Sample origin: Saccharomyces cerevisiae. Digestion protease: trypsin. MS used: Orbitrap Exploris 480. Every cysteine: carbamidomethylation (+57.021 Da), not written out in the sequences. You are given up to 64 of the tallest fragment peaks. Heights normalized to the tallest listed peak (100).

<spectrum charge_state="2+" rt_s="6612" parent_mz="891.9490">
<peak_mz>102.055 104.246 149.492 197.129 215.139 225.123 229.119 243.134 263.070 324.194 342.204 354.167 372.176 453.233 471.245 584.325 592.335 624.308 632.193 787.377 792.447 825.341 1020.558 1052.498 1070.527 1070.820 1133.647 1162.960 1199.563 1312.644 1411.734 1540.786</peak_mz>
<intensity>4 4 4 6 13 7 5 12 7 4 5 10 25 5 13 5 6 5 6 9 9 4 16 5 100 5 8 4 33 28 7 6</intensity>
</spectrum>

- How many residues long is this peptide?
  The peptide is 15 residues long.

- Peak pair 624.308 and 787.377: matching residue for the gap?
  The distance between the peaks is 163.069, which fits the residue mass of tyrosine (Y), 163.063.

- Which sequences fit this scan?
  - EIEVLEPSVYAQSYR: 99%

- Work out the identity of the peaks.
  102.055 is a1, 215.139 is a2, 225.123 is b2-H2O, 229.119 is int. EV, 243.134 is b2, 324.194 is int. IEV-H2O, 342.204 is int. IEV, 354.167 is b3-H2O, 372.176 is b3, 453.233 is b4-H2O, 471.245 is b4, 584.325 is b5, 624.308 is y5, 787.377 is y6, 1052.498 is y9-H2O, 1070.527 is y9, 1199.563 is y10, 1312.644 is y11, 1411.734 is y12, 1540.786 is y13

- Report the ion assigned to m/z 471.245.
  m/z 471.245 = b4; the first 4 residues (EIEV), charge 1+.

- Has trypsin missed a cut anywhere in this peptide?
  Count: 0.

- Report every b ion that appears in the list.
  b2, b3, b4 and b5.

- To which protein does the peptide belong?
  Large ribosomal subunit protein uL22m (MRPL22, P53881), residues 155 to 169.